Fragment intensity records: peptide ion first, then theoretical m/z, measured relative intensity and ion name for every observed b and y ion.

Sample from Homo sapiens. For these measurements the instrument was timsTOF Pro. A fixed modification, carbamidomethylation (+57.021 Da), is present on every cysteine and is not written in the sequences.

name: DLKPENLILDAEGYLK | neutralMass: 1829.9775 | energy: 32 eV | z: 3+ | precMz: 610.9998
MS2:
m/z 229.118 intensity 1000 label b2+
m/z 349.179 intensity 640 label b6++
m/z 454.740 intensity 750 label y8++
m/z 480.282 intensity 713 label y4+
m/z 609.324 intensity 604 label y5+
m/z 680.361 intensity 317 label y6+
m/z 697.352 intensity 695 label b6+
m/z 795.388 intensity 402 label y7+
m/z 810.436 intensity 482 label b7+
m/z 908.472 intensity 335 label y8+
m/z 923.520 intensity 488 label b8+
m/z 1021.556 intensity 457 label y9+
m/z 1134.641 intensity 463 label y10+

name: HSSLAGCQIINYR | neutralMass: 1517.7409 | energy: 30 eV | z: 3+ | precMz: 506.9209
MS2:
m/z 225.098 intensity 104 label b2+
m/z 277.140 intensity 57 label b6++
m/z 283.158 intensity 52 label y4++
m/z 312.130 intensity 65 label b3+
m/z 338.182 intensity 75 label y2+
m/z 357.155 intensity 49 label b7++
m/z 425.214 intensity 185 label b4+
m/z 452.225 intensity 317 label y3+
m/z 496.251 intensity 116 label b5+
m/z 534.269 intensity 89 label b10++
m/z 553.273 intensity 86 label b6+
m/z 565.309 intensity 1000 label y4+
m/z 591.290 intensity 31 label b11++
m/z 678.393 intensity 368 label y5+
m/z 713.304 intensity 262 label b7+
m/z 806.452 intensity 179 label y6+
m/z 841.362 intensity 111 label b8+
m/z 954.446 intensity 25 label b9+
m/z 966.483 intensity 33 label y7+
m/z 1023.504 intensity 21 label y8+

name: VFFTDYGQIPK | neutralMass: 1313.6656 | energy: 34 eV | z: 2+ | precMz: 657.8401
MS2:
m/z 394.213 intensity 786 label b3+
m/z 485.308 intensity 589 label y4+
m/z 495.260 intensity 741 label b4+
m/z 705.393 intensity 848 label y6+
m/z 820.420 intensity 393 label y7+
m/z 921.468 intensity 1000 label y8+
m/z 1068.536 intensity 688 label y9+

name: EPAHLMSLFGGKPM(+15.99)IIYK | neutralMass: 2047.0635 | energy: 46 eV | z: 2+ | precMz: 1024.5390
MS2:
m/z 679.323 intensity 433 label b6+
m/z 766.355 intensity 1000 label b7+
m/z 780.432 intensity 778 label y6+
m/z 879.439 intensity 567 label b8+
m/z 1026.508 intensity 900 label b9+
m/z 1169.639 intensity 256 label y10+
m/z 1268.646 intensity 544 label b12+
m/z 1282.723 intensity 711 label y11+

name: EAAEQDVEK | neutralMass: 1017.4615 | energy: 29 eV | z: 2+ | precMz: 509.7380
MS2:
m/z 272.124 intensity 1000 label b3+
m/z 276.155 intensity 464 label y2+
m/z 375.224 intensity 444 label y3+
m/z 490.251 intensity 940 label y4+
m/z 618.309 intensity 576 label y5+
m/z 644.252 intensity 265 label b6+
m/z 743.321 intensity 510 label b7+
m/z 747.352 intensity 814 label y6+
m/z 818.389 intensity 344 label y7+
m/z 889.426 intensity 457 label y8+

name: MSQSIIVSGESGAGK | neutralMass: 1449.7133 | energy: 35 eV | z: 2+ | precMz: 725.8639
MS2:
m/z 332.193 intensity 571 label y4+
m/z 347.138 intensity 423 label b3+
m/z 434.170 intensity 326 label b4+
m/z 547.254 intensity 657 label b5+
m/z 605.289 intensity 1000 label y7+
m/z 660.339 intensity 349 label b6+
m/z 692.321 intensity 657 label y8+
m/z 759.407 intensity 251 label b7+
m/z 791.389 intensity 303 label y9+
m/z 846.439 intensity 497 label b8+
m/z 904.473 intensity 954 label y10+
m/z 1017.557 intensity 691 label y11+
m/z 1032.503 intensity 394 label b10+
m/z 1104.589 intensity 474 label y12+
m/z 1232.648 intensity 303 label y13+
m/z 1319.680 intensity 457 label y14+

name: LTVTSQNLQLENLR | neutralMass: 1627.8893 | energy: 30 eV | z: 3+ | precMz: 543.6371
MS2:
m/z 266.148 intensity 549 label y4++
m/z 386.719 intensity 549 label y6++
m/z 402.246 intensity 263 label y3+
m/z 415.255 intensity 341 label b4+
m/z 443.261 intensity 212 label y7++
m/z 531.289 intensity 334 label y4+
m/z 630.346 intensity 283 label b6+
m/z 644.373 intensity 1000 label y5+
m/z 744.389 intensity 205 label b7+
m/z 772.431 intensity 300 label y6+
m/z 857.473 intensity 31 label b8+
m/z 885.515 intensity 249 label y7+
m/z 999.558 intensity 389 label y8+
m/z 1227.658 intensity 273 label b11+

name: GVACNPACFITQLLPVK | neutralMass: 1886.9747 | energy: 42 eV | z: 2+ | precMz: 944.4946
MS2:
m/z 343.234 intensity 517 label y3+
m/z 388.165 intensity 539 label b4+
m/z 456.318 intensity 571 label y4+
m/z 502.208 intensity 791 label b5+
m/z 569.402 intensity 1000 label y5+
m/z 599.261 intensity 659 label b6+
m/z 670.298 intensity 527 label b7+
m/z 798.508 intensity 736 label y7+
m/z 911.592 intensity 626 label y8+
m/z 1058.661 intensity 879 label y9+
m/z 1090.481 intensity 209 label b10+
m/z 1218.692 intensity 549 label y10+
m/z 1289.729 intensity 802 label y11+
m/z 1500.824 intensity 1000 label y13+